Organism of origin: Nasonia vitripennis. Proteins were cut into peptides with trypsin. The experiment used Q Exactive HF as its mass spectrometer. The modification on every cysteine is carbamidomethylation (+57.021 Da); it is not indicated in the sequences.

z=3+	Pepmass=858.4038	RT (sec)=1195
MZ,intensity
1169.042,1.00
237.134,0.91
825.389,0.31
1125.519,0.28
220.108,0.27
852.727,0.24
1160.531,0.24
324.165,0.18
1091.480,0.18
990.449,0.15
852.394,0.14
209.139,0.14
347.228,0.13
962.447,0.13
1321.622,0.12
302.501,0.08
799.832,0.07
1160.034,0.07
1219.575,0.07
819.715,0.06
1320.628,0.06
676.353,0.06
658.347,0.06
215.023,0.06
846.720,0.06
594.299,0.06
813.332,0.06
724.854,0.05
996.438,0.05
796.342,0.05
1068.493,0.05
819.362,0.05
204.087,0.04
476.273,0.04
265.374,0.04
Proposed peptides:
  VHSNGVSDEAEKTKENGDAEESLK (0.99)
Modifications: none
Calculated mass: 2572.1889 Da
Cleavages seen: 13 of 23
Protein: Enolase-phosphatase E1 (A0A7M7Q3N3)
Precursor neutral mass: 2572.190 Da
Residues the ladder does not order: V1-H2, G5-V6, S7-A10, N16-D18, A19-E20, S22-K24
Labelled peaks: {"347.228": "y3", "476.273": "y4", "676.353": "y6", "962.447": "y9", "1091.480": "y10", "1219.575": "y11", "1320.628": "y12", "724.854": "y13^2", "990.449": "y18^2", "1068.493": "y20^2", "1125.519": "y21^2", "1169.042": "y22^2", "237.134": "b2", "324.165": "b3", "594.299": "b6", "996.438": "b10", "658.347": "y6-18", "1160.034": "y22-18^2", "1160.531": "y22-17^2", "209.139": "a2", "852.394": "precursor-18^3", "852.727": "precursor-17^3"}